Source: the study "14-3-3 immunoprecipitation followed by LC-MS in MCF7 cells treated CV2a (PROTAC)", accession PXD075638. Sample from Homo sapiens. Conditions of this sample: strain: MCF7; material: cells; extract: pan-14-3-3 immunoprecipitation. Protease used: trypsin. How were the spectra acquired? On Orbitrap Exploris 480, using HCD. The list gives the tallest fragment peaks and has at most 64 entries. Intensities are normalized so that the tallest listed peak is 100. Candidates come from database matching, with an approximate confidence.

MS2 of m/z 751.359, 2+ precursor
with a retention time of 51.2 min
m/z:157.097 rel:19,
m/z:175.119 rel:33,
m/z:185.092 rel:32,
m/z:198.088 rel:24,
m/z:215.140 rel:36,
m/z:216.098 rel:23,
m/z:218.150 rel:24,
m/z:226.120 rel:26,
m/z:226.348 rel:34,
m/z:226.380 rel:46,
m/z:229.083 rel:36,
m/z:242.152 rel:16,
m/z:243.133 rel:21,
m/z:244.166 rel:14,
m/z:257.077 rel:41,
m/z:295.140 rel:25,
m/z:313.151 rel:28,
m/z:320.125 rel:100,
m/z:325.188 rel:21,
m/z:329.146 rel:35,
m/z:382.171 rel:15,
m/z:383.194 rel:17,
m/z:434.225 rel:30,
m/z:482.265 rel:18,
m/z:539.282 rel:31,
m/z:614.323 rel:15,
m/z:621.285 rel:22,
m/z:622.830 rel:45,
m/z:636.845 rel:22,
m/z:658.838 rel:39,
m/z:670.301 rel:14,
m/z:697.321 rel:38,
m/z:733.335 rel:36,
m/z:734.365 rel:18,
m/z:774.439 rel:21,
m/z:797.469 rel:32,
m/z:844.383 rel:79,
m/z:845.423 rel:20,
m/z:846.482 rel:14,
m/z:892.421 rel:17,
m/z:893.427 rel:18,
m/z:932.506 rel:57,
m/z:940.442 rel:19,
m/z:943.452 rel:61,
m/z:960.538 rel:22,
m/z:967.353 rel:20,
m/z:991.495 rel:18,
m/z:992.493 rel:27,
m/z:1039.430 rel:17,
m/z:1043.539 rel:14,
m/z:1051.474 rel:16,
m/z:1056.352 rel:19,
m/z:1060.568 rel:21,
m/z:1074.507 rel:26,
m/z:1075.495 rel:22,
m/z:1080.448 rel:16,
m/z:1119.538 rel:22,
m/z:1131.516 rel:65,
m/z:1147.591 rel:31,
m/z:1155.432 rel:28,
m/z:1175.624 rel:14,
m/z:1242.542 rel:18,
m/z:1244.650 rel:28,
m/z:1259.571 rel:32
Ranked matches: {"LEQGMVFTEYER": "very likely, 90%"}
PTMs: none
Elemental formula: C66H100N16O22S
Theoretical neutral mass: 1500.6919 Da
Matched intensity: 22%
Bonds covered: 6 of 11
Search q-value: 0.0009
Protein's organism: Homo sapiens
Annotation: 175.119 [y1] | 697.321 [y5] | 844.383 [y6] | 943.452 [y7] | 1131.516 [y9] | 1259.571 [y10] | 243.133 [b2] | 1242.542 [y10-NH3] | 621.285 [y10-H2O 2+] | 215.140 [a2]